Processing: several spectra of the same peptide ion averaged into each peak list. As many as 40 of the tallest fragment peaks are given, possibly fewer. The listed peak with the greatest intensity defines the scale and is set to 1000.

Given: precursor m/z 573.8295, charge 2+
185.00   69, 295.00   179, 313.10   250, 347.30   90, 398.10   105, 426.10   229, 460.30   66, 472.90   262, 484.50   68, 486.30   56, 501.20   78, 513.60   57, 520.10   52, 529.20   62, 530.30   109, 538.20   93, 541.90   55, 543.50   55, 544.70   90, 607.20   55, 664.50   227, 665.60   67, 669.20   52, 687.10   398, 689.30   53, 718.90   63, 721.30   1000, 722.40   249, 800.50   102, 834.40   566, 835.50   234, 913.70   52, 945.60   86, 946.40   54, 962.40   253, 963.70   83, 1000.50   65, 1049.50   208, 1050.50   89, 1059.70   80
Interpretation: PSQIGGFILSK
Estimated confidence: high
PTMs: none | Protein match: Iron-sulfur cluster biogenesis chaperone, mitochondrial (ssc1, P22774) | Organism: Schizosaccharomyces pombe | Order not shown by the fragments: L9-S10
Peak labels: b2 185.00 | b3-18 295.00 | b3 313.10 | y3 347.30 | a4 398.10 | b4 426.10 | y4 460.30 | y9-18(2+) 472.90 | y5 607.20 | y6 664.50 | y6 iso1 665.60 | b7-18 669.20 | b7 687.10 | y7 721.30 | y7 iso1 722.40 | y8 834.40 | y8 iso1 835.50 | y9 962.40 | b10 1000.50 | y10 1049.50 | y10 iso1 1050.50

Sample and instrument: Sample source (organism): Schizosaccharomyces pombe. Fragmentation | CID. Fragments were measured at unit resolution, so match them within 0.5 m/z.